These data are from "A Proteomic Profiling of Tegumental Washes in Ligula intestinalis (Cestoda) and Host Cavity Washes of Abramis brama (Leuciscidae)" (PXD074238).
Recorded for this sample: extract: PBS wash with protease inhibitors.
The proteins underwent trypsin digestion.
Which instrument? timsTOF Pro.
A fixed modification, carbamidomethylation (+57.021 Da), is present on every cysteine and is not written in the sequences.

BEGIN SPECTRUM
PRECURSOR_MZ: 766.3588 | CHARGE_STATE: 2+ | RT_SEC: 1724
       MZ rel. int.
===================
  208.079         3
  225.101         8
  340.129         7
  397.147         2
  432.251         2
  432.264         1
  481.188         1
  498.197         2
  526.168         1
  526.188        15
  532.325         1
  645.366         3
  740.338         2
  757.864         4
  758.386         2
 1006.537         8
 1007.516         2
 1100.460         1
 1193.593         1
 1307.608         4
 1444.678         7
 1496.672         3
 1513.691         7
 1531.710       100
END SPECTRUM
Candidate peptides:
#1 SHN(deam)GEPTYNVSIGR (confident)
Intensity explained: 83%; Bond coverage: 7 of 13; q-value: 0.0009; Precursor neutral mass: 1530.703 Da
Annotation:
  225.101 b(2)
  340.129 b(3)
  397.147 b(4)
  432.251 y(4)
  526.188 b(5)
  645.366 y(6)
  1006.537 y(9)
  1100.460 b(10)
  1307.608 y(12)
  1444.678 y(13)
  1531.710 parent